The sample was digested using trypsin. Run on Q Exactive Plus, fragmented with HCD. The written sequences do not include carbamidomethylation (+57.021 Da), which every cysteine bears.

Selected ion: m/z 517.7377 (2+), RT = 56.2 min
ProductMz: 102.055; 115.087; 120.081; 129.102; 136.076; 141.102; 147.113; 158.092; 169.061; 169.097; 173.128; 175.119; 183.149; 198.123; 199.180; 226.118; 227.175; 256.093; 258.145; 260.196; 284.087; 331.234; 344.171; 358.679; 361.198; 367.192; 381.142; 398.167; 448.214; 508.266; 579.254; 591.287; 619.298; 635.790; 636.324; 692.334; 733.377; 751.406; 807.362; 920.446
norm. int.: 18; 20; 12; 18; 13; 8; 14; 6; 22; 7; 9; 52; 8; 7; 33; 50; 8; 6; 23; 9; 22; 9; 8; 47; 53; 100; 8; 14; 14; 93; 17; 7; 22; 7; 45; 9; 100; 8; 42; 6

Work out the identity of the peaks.
y1 at 175.12 | y2 at 361.20 | y3 at 508.27 | y4 at 636.32 | y5 at 733.38 | y5 2+ at 367.19 | y1-NH3 at 158.09 | y2-NH3 at 344.17 | y4-NH3 at 619.30 | y5-NH3 2+ at 358.68 | b2-H2O at 169.06 | b3-H2O at 284.09 | b4-H2O at 381.14 | a1 at 102.06 | internal PQ-CO at 198.12 | internal PQ at 226.12 | internal GDPQ at 398.17 | immonium F at 120.08

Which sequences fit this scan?
#1 EGDPQFWR	confident

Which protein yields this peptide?
UDP-glucose:glycoprotein glucosyltransferase (AXG93_3678s1030, A0A176WAF0), residues 65 to 72 (other genes whose proteins hold it: 1).

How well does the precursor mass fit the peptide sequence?
The computed m/z is 517.7381; the error is therefore -0.9 ppm.